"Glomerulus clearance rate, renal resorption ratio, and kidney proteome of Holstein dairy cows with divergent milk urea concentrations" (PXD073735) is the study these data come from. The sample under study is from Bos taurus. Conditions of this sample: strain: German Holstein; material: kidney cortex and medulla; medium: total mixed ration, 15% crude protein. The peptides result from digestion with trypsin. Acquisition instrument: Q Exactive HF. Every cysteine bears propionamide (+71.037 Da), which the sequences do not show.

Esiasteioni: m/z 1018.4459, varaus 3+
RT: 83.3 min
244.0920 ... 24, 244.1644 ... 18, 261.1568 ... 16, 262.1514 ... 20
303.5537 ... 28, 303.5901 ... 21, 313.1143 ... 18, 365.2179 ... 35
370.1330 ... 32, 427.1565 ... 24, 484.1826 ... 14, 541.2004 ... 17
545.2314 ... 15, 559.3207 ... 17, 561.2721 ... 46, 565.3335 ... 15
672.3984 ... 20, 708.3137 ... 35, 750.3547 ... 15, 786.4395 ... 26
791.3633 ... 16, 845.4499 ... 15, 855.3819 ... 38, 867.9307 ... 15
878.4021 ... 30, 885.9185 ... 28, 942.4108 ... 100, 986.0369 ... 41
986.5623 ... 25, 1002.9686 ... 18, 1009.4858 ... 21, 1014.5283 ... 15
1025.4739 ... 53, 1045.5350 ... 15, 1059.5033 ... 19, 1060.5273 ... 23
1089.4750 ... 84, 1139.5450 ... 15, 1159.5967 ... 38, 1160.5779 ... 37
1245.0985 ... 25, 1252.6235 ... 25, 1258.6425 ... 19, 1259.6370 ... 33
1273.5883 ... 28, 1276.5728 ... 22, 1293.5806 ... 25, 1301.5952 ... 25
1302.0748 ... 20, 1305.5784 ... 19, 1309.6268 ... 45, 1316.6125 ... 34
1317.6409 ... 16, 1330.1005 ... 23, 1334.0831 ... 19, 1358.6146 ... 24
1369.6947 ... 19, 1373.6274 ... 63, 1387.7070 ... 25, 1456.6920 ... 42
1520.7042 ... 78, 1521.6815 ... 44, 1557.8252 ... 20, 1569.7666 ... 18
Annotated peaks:
262.15  y2 +SR
561.27  y5 +GNQ
708.31  y6 +M[Oxidation]
855.38  y7 +F
942.41  y8 +S
1089.48  y9 +F
1316.61  y12 +GGL
1373.63  y13 +G
1520.70  y14 +F
885.92  y16 2+ +HI
1002.97  y18 2+ +FS
1059.50  y19 2+ +I
1276.57  y23 2+
1025.47  y9-CH4SO
1309.63  y13-CH4SO
1456.69  y14-CH4SO
313.11  b4-H2O
370.13  b5-H2O
427.16  b6-H2O
484.18  b7-H2O
541.20  b8-H2O
Matches: {"EGSGGGGGM[Oxidation]DDIFSHIFGGGLFSFM[Oxidation]GNQSR": "high"}
Elemental formula: C130H189N37O45S2
Share of listed intensity explained: 46%
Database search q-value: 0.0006
Protein match: DnaJ homolog subfamily A member 2 (DNAJA2, Q2HJ94)
Protein positions: 76-105
Organism: Bos taurus
Observed mass: 3052.316 Da
Stretches of unproven order: E1-G7, G8-D11, F13-S14, H15-I16, G19-L21, G26-Q28, S29-R30